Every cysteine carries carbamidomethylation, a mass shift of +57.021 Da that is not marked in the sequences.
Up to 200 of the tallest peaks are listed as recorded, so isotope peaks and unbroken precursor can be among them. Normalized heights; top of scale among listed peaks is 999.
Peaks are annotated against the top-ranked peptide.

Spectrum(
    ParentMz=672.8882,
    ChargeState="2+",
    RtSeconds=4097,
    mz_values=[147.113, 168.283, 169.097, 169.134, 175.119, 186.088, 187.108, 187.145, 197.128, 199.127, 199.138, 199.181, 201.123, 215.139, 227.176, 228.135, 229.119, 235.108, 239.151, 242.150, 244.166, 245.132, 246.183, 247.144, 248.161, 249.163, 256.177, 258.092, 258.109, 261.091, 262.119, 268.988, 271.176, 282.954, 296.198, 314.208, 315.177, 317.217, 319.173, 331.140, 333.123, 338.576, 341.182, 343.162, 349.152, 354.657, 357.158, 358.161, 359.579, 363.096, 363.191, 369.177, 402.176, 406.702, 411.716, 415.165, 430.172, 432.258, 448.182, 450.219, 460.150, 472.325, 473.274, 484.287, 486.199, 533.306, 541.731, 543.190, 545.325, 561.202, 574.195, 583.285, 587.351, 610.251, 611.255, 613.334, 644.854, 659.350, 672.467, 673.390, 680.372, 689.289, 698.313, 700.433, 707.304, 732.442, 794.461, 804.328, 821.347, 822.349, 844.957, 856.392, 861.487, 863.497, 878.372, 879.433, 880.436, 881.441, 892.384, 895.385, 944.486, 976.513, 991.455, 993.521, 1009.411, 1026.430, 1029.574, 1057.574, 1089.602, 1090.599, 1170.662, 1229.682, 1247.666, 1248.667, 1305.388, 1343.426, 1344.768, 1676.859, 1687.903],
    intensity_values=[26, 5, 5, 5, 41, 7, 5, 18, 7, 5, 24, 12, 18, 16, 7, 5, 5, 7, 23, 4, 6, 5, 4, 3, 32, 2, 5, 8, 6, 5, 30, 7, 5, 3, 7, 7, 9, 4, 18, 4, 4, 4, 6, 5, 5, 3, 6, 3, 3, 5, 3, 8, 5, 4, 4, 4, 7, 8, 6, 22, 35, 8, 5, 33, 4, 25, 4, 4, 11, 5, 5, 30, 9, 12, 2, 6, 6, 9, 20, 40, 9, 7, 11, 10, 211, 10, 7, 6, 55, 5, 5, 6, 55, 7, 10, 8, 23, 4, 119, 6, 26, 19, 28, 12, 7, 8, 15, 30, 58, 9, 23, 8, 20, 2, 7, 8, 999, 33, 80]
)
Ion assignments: 175.119 -> y1+; 732.442 -> y6+; 861.487 -> y7+; 976.513 -> y8+; 1089.602 -> y9+; 256.177 -> b2+; 484.287 -> b4+; 613.334 -> b5+; 944.486 -> b8+; 1057.574 -> b9+; 1170.662 -> b10+; 271.176 -> y2-NH3+; 239.151 -> b2-NH3+; 1029.574 -> a9+; 1344.768 -> parent+; 1090.599 -> y9+ isotope
Peptide candidates: {"VRLDEIMSILR": "probable"}
Molecular formula: C58H105N17O17S; Calculated mass: 1343.7595 Da; Bond coverage: 7 of 10; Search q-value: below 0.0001; From protein: MBL fold metallo-hydrolase (FUT82_04235, A0A0B7GTR1); Residues: 252-262; Measured neutral mass: 1343.762 Da

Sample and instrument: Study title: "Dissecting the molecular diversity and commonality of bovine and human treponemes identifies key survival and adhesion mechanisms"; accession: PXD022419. Sample conditions: organism: Treponema phagedenis; material: cell pellet. Protein cleavage by trypsin. Run on Q Exactive.